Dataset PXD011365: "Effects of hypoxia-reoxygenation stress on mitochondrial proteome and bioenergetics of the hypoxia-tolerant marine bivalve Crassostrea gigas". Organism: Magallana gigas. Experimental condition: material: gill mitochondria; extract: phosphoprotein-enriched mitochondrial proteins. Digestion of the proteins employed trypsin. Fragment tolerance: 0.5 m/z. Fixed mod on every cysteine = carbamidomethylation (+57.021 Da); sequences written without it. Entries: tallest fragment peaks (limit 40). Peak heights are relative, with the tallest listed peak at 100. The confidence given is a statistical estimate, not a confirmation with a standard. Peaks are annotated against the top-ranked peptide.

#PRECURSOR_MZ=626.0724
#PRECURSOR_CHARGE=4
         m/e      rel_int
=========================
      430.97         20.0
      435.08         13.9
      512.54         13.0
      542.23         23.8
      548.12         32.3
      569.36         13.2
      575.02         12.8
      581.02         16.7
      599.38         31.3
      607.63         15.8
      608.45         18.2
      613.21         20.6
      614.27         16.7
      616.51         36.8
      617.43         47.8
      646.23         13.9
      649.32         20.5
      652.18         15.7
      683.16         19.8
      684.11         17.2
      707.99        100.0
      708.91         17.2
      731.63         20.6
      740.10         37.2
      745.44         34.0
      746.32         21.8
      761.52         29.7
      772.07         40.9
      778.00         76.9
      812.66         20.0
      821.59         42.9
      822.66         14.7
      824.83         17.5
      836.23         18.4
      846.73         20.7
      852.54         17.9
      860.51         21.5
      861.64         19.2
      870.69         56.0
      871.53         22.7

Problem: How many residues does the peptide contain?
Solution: 22 residues long.

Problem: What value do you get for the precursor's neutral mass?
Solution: Take the m/z, subtract 1.00728, multiply what remains by 4, and you get 2500.260 Da.

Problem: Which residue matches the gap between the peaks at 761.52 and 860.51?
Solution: With a residue mass of 99.07, valine (V) matches the gap of 98.99.

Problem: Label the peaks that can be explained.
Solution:
y20^3	778.00
b16^2	870.69
y13^2	821.59
y12^2	740.10
y4 or y13^3	548.12
b8	761.52
b9	860.51
y5	649.32
b9^2	430.97
y11^2	683.16
y3	435.08
b11^2	569.36
b10^2	512.54

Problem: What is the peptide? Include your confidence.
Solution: {"AVLHPTAAVYNSEEKELTLQCK": 0.99}

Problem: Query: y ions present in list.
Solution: y3, y5, y11, y12, y13 and y20.

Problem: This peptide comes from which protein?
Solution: Mitochondrial Rho GTPase (A0A8W8MIS3), residues 167 to 188 (shared; other genes: 2).

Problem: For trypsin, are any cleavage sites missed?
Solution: The number of missed sites is 1: after K15.

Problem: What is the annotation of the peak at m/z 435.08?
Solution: Assignment for m/z 435.08: y3, i.e. the last 3 residues (QCK), charge 1+.